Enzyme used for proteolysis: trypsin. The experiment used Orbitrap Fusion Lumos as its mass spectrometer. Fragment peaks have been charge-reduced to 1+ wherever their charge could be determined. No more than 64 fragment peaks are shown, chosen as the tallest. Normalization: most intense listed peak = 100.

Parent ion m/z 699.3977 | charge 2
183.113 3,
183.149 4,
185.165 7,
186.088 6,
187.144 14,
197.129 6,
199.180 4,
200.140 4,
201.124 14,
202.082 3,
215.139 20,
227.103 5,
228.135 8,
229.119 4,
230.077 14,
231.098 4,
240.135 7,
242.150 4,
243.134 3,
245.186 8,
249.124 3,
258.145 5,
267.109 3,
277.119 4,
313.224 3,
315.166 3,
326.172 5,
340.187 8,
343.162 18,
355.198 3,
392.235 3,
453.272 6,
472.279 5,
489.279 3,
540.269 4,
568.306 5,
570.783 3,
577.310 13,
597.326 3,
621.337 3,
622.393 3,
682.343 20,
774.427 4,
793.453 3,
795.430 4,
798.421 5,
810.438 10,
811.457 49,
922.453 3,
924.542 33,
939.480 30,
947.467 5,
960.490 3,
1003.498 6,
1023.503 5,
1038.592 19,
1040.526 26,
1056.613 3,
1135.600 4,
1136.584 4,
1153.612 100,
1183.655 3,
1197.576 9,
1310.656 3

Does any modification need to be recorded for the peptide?
No, none to report.

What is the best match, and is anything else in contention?
  ITEKPELINDIL (near certain, 99%)

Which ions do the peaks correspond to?
1153.612 (b10), 811.457 (b7), 924.542 (b8), 682.343 (internal-PELIND), 215.139 (b2), 1038.592 (b9), 343.162 (internal-IND), 187.144 (a2), 201.124 (internal-DI-CO), 230.077 (internal-ND), 577.310 (b10(2+)), 228.135 (internal-IN), 340.187 (internal-PEL), 245.186 (y2), 240.135 (internal-EK-H2O), 197.129 (b2-H2O), 453.272 (internal-PELI), 326.172 (b3-H2O), 258.145 (internal-EK), 568.306 (b10-H2O(2+)), 472.279 (b4), 227.103 (internal-PE), 229.119 (internal-DI), 200.140 (internal-IN-CO), 1136.584 (b10-NH3), 1135.600 (b10-H2O), 231.098 (internal-TE), 355.198 (internal-EKP), 243.134 (internal-EL), 1183.655 (y10), 202.082 (internal-ND-CO), 793.453 (b7-H2O)

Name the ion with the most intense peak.
The identity of the m/z 1153.612 peak is b10: the first 10 residues (ITEKPELIND), charge 1+.

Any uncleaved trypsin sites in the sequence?
None present.

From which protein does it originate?
Protein APA1 (APA1, P16550), residues 292 to 303.